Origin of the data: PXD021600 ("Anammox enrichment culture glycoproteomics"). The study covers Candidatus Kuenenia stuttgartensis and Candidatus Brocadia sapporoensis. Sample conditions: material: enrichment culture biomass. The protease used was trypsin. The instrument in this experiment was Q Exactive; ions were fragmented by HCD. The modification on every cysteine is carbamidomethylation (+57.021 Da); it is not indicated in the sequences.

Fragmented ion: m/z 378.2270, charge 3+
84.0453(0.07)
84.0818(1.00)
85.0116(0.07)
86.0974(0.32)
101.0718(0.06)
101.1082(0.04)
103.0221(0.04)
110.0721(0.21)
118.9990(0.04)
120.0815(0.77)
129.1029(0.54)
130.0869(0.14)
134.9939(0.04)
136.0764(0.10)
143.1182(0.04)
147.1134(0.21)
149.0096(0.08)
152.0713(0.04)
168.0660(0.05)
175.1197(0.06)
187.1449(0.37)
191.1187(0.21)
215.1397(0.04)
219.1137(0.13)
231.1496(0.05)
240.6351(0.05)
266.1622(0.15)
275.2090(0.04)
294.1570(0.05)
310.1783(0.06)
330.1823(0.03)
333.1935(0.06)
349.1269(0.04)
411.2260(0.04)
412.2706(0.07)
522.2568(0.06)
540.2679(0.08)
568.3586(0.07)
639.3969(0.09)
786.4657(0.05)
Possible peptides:
1. KFAFAGVHKK [99%]
PTMs: none | Elemental formula: C55H85N15O11 | Precursor mass error: +3.4 ppm | Intensity explained: 58% | Cleavages seen: 6 of 9 | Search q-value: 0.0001 | Precursor neutral mass: 1131.659 Da | Order not fixed by the main ion series: K1-A3, G6-V7
Matched peaks: 84.0818 [K-NH3 immonium], 101.1082 [a1], 110.0721 [H immonium], 120.0815 [F immonium], 129.1029 [y1-H2O], 130.0869 [y1-NH3], 147.1134 [y1], 275.2090 [y2], 294.1570 [int. GVH], 330.1823 [b3-NH3], 412.2706 [y3], 568.3586 [y5], 639.3969 [y6], 786.4657 [y7]